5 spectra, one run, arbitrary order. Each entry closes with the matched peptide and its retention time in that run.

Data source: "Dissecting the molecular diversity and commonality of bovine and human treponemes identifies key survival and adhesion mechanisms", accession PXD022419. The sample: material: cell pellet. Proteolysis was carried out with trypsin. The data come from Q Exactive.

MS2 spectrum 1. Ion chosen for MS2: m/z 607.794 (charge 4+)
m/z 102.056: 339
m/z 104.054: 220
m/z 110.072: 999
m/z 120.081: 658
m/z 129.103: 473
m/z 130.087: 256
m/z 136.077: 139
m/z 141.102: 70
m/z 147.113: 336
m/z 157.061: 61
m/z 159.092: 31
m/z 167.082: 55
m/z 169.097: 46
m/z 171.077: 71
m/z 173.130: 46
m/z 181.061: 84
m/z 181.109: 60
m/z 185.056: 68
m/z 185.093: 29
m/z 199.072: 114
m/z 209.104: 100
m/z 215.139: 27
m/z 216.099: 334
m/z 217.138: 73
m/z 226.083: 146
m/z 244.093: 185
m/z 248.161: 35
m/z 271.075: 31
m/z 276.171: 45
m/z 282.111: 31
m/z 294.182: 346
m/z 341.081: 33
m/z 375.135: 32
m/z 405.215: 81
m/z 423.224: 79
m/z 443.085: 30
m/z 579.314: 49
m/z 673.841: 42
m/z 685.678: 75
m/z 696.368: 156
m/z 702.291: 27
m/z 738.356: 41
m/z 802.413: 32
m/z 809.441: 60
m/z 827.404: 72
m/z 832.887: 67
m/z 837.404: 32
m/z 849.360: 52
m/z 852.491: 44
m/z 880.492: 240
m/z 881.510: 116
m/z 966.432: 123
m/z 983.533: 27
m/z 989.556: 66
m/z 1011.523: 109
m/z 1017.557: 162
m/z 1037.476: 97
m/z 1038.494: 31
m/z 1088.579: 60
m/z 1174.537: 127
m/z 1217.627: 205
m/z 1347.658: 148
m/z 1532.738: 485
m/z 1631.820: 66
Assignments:
- 147.11: y1 +K
- 294.18: y2 +F
- 423.22: y3 +E
- 579.31: y5 +GV
- 837.40: y7 +EE
- 1037.48: y9 +AE
- 1174.54: y10 +H
- 244.09: b2 +NE
- 375.14: b3 +M
- 129.10: y1-H2O
- 130.09: y1-NH3
- 276.17: y2-H2O
- 405.22: y3-H2O
- 226.08: b2-H2O
- 216.10: a2
- 141.10: internal PA-CO
- 169.10: internal PA
- 181.11: internal AH-CO
- 209.10: internal AH
- 696.37: internal PARLEE
- 102.06: Imm-E
- 104.05: Imm-M
- 110.07: Imm-H
- 120.08: Imm-F
Peptide matches:
1. NEMPARLEEIAHAEEEGVEFK [99%]
tR = 56.3 min

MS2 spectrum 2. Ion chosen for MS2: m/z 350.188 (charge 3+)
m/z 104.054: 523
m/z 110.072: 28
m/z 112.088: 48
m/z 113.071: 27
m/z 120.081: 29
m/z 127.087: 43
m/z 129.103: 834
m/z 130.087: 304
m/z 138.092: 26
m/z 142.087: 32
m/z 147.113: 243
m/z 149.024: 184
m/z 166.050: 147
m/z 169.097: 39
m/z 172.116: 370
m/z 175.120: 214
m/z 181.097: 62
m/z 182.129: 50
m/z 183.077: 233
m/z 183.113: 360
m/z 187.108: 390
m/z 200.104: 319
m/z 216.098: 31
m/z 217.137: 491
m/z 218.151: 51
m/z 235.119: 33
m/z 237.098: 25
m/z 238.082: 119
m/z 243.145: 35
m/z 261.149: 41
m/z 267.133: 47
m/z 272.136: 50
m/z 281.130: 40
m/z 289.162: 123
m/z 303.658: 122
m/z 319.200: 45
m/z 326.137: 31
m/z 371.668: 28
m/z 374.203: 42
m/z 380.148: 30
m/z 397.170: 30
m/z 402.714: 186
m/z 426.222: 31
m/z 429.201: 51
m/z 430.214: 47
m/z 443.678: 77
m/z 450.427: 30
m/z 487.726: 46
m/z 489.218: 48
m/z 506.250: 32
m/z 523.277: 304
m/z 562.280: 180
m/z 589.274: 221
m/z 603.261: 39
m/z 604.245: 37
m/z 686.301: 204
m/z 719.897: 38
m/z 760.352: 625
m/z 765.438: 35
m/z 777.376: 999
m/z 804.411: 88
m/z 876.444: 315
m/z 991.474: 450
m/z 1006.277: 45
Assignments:
- 147.11: y1 +K
- 218.15: y2 +A
- 319.20: y3 +T
- 562.28: y5 +EN
- 374.20: y7++ +GK
- 804.41: y8 +G
- 402.71: y8++
- 129.10: y1-H2O
- 130.09: y1-NH3
- 217.14: a2
- 243.15: internal GGK
- 104.05: Imm-M
Peptide matches:
1. MLGGKENTAK [99%]
tR = 15.1 min

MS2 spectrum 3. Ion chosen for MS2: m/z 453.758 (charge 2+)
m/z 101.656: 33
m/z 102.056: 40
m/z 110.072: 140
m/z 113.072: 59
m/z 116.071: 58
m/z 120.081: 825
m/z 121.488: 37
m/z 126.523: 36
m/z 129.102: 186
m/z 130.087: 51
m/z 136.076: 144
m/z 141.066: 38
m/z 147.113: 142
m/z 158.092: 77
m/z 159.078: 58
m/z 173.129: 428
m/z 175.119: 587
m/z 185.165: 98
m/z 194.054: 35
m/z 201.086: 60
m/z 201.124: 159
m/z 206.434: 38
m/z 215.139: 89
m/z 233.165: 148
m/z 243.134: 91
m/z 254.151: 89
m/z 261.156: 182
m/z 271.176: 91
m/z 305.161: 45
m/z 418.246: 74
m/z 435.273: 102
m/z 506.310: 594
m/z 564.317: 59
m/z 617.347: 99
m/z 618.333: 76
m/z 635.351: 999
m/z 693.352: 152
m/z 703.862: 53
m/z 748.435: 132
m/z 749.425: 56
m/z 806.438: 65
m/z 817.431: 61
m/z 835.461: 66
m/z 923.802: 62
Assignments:
- 175.12: y1 +R
- 435.27: y3 +FL
- 506.31: y4 +A
- 635.35: y5 +E
- 748.44: y6 +I
- 835.46: y7 +S
- 159.08: b2 +AS
- 158.09: y1-NH3
- 271.18: y2-NH3
- 418.25: y3-NH3
- 617.35: y5-H2O
- 618.33: y5-NH3
- 141.07: b2-H2O
- 254.15: b3-H2O
- 173.13: internal SI-CO
- 201.09: internal EA
- 201.12: internal SI
- 215.14: internal IE-CO
- 243.13: internal IE
- 102.06: Imm-E
- 120.08: Imm-F
Peptide matches:
1. ASIEAFLR [99%]
tR = 51.2 min

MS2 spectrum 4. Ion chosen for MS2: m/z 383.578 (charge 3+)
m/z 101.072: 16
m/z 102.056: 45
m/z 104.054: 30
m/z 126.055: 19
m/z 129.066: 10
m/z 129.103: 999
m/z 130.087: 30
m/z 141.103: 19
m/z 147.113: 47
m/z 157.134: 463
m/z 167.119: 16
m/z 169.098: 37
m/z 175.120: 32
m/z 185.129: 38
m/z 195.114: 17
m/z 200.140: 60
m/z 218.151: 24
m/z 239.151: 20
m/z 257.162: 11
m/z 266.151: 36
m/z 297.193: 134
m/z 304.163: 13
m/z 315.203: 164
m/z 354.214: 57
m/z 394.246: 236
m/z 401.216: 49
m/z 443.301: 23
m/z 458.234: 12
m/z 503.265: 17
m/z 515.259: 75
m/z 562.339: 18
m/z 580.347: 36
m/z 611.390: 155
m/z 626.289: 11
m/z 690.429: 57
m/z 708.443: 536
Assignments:
- 147.11: y1 +K
- 218.15: y2 +A
- 315.20: y3 +P
- 443.30: y4 +K
- 611.39: y6 +PA
- 708.44: y7 +P
- 185.13: b2 +AI
- 129.10: y1-H2O
- 130.09: y1-NH3
- 297.19: y3-H2O
- 167.12: b2-H2O
- 157.13: a2
- 101.07: internal GA-CO
- 129.07: internal GA
- 141.10: internal PA-CO
- 169.10: internal PA
- 195.11: internal PP
- 257.16: internal GAK
- 266.15: internal PPA
- 354.21: internal GAKP
- 394.25: internal AKPP
- 562.34: internal PPAKPA
Peptide matches:
1. AIGAKPPAKPAK [99%]
Probably mixed in: KAATMEGGPER/3 at m/z 382.86, with y1 175.12, b2 200.14, y2 304.16, y3 401.22, y4 458.23, b5 503.27, y5 515.26
tR = 15.8 min

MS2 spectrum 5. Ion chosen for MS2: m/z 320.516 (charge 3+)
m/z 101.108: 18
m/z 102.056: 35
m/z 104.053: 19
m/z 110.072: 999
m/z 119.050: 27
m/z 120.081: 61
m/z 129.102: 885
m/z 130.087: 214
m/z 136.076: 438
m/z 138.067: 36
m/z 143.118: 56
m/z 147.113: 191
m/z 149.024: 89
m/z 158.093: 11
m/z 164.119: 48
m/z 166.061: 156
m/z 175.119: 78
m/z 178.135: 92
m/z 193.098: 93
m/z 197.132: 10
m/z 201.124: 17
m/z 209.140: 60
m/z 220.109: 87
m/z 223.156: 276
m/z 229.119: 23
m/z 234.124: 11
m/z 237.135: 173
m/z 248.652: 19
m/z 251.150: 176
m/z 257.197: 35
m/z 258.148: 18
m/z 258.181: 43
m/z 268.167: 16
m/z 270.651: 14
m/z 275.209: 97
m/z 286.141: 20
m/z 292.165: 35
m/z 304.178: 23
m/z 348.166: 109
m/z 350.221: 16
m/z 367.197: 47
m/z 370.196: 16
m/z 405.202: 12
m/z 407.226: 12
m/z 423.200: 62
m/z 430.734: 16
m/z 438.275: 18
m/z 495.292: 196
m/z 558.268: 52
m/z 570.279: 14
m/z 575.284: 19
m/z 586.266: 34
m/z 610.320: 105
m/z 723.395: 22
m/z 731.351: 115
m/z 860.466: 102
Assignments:
- 147.11: y1 +K
- 275.21: y2 +K
- 438.28: y3 +Y
- 495.29: y4 +G
- 610.32: y5 +D
- 723.40: y6 +I
- 860.47: y7 +H
- 430.73: y7++
- 237.14: b2 +VH
- 350.22: b3 +I
- 129.10: y1-H2O
- 130.09: y1-NH3
- 257.20: y2-H2O
- 258.18: y2-NH3
- 209.14: a2
- 201.12: internal ID-CO
- 223.16: internal HI-CO
- 229.12: internal ID
- 251.15: internal HI
- 286.14: internal IDG
- 292.17: internal YK
- 423.20: internal HIDG
- 101.11: Imm-K
- 110.07: Imm-H
- 136.08: Imm-Y
Peptide matches:
1. VHIDGYKK [99%]
tR = 17.3 min